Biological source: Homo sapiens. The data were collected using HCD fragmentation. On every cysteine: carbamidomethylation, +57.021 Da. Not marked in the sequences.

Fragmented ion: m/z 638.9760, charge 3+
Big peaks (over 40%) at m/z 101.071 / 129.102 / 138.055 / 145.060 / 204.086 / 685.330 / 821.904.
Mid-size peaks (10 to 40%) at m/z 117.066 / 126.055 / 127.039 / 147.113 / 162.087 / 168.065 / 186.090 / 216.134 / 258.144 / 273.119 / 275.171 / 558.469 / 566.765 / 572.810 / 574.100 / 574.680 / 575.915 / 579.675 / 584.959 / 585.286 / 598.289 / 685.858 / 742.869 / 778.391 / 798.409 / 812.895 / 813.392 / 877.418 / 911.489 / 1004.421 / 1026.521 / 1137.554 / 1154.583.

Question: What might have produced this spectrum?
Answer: SGQSADSKQDLLSHEQKG
Posterior probability: 0.99

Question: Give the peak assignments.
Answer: 598.289 = y5, 685.330 = y6, 798.409 = y7, 911.489 = y8, 1026.521 = y9, 1154.583 = y10, 742.869 = y13(2+), 778.391 = y14(2+), 821.904 = y15(2+), 145.060 = b2, 273.119 = b3, 1004.421 = b10, 1137.554 = y10-NH3, 812.895 = y15-H2O(2+), 813.392 = y15-NH3(2+), 877.418 = y16-NH3(2+), 117.066 = a2, 216.134 = SK internal, 101.071 = imm. Q

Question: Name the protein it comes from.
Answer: Semenogelin-2 (SEMG2, Q02383), residues 527 to 544.

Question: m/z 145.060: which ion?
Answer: You are looking at b2 at m/z 145.060, which corresponds to the first 2 residues (SG), charge 1+.

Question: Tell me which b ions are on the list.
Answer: b2, b3 and b10.

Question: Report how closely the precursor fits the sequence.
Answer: Computed m/z 638.9766, giving -0.9 ppm error.